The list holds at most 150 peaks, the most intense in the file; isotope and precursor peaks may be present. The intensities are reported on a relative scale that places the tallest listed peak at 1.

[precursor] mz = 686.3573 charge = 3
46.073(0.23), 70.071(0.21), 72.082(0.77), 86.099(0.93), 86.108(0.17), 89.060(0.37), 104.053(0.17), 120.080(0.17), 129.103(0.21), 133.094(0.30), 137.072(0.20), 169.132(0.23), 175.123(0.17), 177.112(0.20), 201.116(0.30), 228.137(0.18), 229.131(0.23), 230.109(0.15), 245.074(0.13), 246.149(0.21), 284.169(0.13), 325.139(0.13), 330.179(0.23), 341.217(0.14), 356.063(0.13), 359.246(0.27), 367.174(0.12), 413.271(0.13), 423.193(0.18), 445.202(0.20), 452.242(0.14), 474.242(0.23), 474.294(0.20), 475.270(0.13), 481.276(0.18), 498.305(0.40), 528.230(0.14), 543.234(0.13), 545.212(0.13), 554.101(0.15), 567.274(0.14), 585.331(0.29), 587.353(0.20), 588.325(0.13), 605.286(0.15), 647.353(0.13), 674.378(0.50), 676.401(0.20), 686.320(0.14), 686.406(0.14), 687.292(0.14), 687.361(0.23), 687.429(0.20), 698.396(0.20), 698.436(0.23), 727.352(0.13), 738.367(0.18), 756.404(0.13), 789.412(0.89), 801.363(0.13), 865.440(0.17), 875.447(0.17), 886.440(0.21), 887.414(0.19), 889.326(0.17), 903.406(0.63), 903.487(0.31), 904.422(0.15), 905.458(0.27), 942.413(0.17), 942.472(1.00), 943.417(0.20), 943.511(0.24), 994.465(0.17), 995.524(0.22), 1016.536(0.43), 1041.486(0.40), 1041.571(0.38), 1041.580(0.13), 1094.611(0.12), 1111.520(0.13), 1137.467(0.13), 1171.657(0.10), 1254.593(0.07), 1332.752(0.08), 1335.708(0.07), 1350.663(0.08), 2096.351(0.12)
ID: KGNVVSLEDVLNDSIDLAR
Estimated confidence: 99%
Runners-up: none in contention
Mods: none; Error: -14.6 ppm; Organism: Limosilactobacillus reuteri; Neutral mass: 2056.050 Da; Order taken from the database: K1-V5, E8-D9, I15-D16
Fragment matches: 942.47 is b9+; 86.10 is L/I immonium; 789.41 is y7+; 72.08 is V immonium; 674.38 is y6+; 1016.54 is y9+; 498.31 is b5+; 1041.57 is b10+; 903.49 is y8+; 585.33 is b6+; 359.25 is y3+; 698.44 is b7+; 229.13 is y2-NH3+; 886.44 is y8-NH3+; 246.15 is y2+; 587.35 is y5+; 228.14 is int. LN; 481.28 is b5-NH3+; 175.12 is y1+; 452.24 is y8++; 245.07 is int. ED; 284.17 is b6-H2O++; 727.35 is b14-NH3++

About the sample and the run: Sample conditions: organism: Lactobacillus reuteri; strain: ATCC 23272; material: cell pellet; time: 60 h growth; medium: MRS broth, anaerobic. The peptides come from proteins digested with trypsin. The instrument in this experiment was TripleTOF 5600.